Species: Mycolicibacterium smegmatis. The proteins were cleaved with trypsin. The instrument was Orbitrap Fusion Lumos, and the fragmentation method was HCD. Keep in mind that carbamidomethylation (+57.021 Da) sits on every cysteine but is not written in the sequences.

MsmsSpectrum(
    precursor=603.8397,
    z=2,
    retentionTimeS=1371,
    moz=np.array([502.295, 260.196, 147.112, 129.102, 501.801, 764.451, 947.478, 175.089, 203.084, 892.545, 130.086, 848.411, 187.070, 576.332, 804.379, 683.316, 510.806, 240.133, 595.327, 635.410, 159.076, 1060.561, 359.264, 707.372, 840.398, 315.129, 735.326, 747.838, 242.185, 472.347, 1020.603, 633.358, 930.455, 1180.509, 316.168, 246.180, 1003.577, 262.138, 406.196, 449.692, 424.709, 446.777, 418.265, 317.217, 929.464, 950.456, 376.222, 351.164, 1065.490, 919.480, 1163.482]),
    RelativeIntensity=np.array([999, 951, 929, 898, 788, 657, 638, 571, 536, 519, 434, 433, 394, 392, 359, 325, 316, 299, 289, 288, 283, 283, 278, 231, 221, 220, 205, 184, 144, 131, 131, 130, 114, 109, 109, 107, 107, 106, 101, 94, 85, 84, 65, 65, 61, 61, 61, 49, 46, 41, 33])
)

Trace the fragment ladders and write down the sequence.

The precursor ion (m/z 603.8397, charge 2+) has a neutral mass of 1205.665 Da.

The y ladder begins at 19.018 (water plus a proton) and is read from the C-terminus:
y1 147.112: +128.094 = K
y2 260.196: +113.084 = L/I
y3 359.264: +99.068 = V
y4 472.347: +113.083 = L/I
y5 635.410: +163.063 = Y
y6 764.451: +129.041 = E
y7 892.545: +128.094 = K
y8 1020.603: +128.058 = Q
The whole peptide (MH+) lies 186.07 above the last y ion, matching a gap (could be W, or A + D, or E + G, in either order)

We read the b series from the N-terminus, starting from a proton (1.007):
b(n) 187.070: +186.063 = a gap (could be W, or A + D, or E + G, in either order)
b(n) 315.129: +128.059 = Q
b(n) 735.326: +420.197 = an unread stretch
b(n) 848.411: +113.085 = L/I
b(n) 947.478: +99.067 = V
b(n) 1060.561: +113.083 = L/I
From the final b ion to the full peptide (MH+, water subtracted): 128.10 = K

What the steps support is [186.063 Da]QKEYLVLK; they leave the rest open. Leu and Ile weigh the same, so both are written L.

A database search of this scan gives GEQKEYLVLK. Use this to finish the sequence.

GE weighs 186.064, for the gap of 186.063.
Calculated mass 1205.666 Da; observed 1205.665 Da.

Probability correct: 99%
Peak identities:
| m/z | ion |
|---|---|
| 129.10 | y(1)-H2O |
| 130.09 | y(1)-NH3 |
| 147.11 | y(1) |
| 159.08 | a(2) |
| 187.07 | b(2) |
| 242.19 | y(2)-H2O |
| 260.20 | y(2) |
| 315.13 | b(3) |
| 359.26 | y(3) |
| 376.22 | internal YLV |
| 406.20 | internal EYL |
| 424.71 | b(7) 2+ |
| 446.78 | y(7) 2+ |
| 472.35 | y(4) |
| 501.80 | y(8)-H2O 2+ |
| 502.30 | y(8)-NH3 2+ |
| 510.81 | y(8) 2+ |
| 595.33 | parent-NH3 2+ |
| 635.41 | y(5) |
| 735.33 | b(6) |
| 764.45 | y(6) |
| 848.41 | b(7) |
| 892.55 | y(7) |
| 919.48 | a(8) |
| 929.46 | b(8)-H2O |
| 930.46 | b(8)-NH3 |
| 947.48 | b(8) |
| 1003.58 | y(8)-NH3 |
| 1020.60 | y(8) |
| 1060.56 | b(9) |
Further peaks fit a co-eluting peptide: MALEGKDDNEMGTTAVK [z=3] - b(2) 203.08, y(2) 246.18, b(3) 316.17, y(3) 317.22, y(4) 418.27, y(6) 576.33, y(7) 707.37, y(9) 950.46, y(10) 1065.49, y(11) 1180.51